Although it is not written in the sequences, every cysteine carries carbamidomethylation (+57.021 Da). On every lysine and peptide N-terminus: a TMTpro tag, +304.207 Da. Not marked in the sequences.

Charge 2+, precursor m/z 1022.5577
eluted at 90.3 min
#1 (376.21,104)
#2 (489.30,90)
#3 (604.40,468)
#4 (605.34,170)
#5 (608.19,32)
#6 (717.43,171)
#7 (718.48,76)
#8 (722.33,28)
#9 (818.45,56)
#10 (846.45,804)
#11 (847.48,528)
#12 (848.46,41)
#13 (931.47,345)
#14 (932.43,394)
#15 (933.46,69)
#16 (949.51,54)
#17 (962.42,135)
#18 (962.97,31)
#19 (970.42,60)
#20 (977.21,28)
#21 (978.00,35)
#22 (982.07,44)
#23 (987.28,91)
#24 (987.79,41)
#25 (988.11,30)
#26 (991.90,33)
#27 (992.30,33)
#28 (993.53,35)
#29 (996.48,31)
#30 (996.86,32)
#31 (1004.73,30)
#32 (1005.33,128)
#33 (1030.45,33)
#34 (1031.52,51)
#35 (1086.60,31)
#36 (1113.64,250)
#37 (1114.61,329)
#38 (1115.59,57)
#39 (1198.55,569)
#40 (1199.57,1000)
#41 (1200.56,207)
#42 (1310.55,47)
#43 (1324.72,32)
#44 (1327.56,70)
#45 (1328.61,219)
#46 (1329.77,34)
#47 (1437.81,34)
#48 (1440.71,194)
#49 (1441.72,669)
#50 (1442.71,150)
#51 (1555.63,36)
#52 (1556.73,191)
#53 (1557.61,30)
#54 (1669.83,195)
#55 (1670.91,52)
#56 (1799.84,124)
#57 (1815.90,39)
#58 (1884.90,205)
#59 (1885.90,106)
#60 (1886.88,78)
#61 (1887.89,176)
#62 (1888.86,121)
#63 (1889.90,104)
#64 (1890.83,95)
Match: ALDLEPAVPILSCDAR (prob. 0.99)
PTMs: only the fixed ones
Molecular formula: C83[13C]7H151N21[15N]2O28S
Theoretical neutral mass: 2043.0995 Da
Precursor mass error: +0.7 ppm
Bond coverage: 8 of 15
Precursor neutral mass: 2043.101 Da
Interpreted peaks:
#1 (376.21,104) "b1"
#2 (489.30,90) "b2"
#3 (604.40,468) "b3"
#4 (605.34,170) "b3 isotope"
#5 (608.19,32) "y5"
#6 (717.43,171) "b4"
#7 (718.48,76) "b4 isotope"
#8 (722.33,28) "?"
#9 (818.45,56) "a5"
#10 (846.45,804) "b5"
#11 (847.48,528) "b5 isotope"
#12 (848.46,41) "?"
#13 (931.47,345) "y8"
#14 (932.43,394) "?"
#15 (933.46,69) "?"
#16 (949.51,54) "?"
#17 (962.42,135) "?"
#18 (962.97,31) "?"
#19 (970.42,60) "?"
#20 (977.21,28) "?"
#21 (978.00,35) "?"
#22 (982.07,44) "?"
#23 (987.28,91) "?"
#24 (987.79,41) "?"
#25 (988.11,30) "?"
#26 (991.90,33) "?"
#27 (992.30,33) "?"
#28 (993.53,35) "?"
#29 (996.48,31) "b7-18"
#30 (996.86,32) "?"
#31 (1004.73,30) "?"
#32 (1005.33,128) "?"
#33 (1030.45,33) "y9"
#34 (1031.52,51) "?"
#35 (1086.60,31) "?"
#36 (1113.64,250) "b8"
#37 (1114.61,329) "?"
#38 (1115.59,57) "?"
#39 (1198.55,569) "y11"
#40 (1199.57,1000) "?"
#41 (1200.56,207) "?"
#42 (1310.55,47) "y12-17"
#43 (1324.72,32) "?"
#44 (1327.56,70) "y12"
#45 (1328.61,219) "?"
#46 (1329.77,34) "?"
#47 (1437.81,34) "?"
#48 (1440.71,194) "y13"
#49 (1441.72,669) "?"
#50 (1442.71,150) "?"
#51 (1555.63,36) "y14"
#52 (1556.73,191) "?"
#53 (1557.61,30) "?"
#54 (1669.83,195) "?"
#55 (1670.91,52) "?"
#56 (1799.84,124) "?"
#57 (1815.90,39) "?"
#58 (1884.90,205) "?"
#59 (1885.90,106) "?"
#60 (1886.88,78) "?"
#61 (1887.89,176) "?"
#62 (1888.86,121) "?"
#63 (1889.90,104) "?"
#64 (1890.83,95) "?"

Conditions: The sample material stems from Streptomyces formicae. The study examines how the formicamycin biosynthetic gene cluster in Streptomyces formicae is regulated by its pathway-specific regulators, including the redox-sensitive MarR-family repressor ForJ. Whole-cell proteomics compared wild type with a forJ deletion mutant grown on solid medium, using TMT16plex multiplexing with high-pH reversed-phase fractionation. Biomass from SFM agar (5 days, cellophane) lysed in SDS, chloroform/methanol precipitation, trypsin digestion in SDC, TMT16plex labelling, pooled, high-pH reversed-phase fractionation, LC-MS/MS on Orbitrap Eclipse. The peptides result from digestion with trypsin. Setup: Orbitrap Eclipse, CID. The fragment scans are low resolution (about ±0.5 m/z).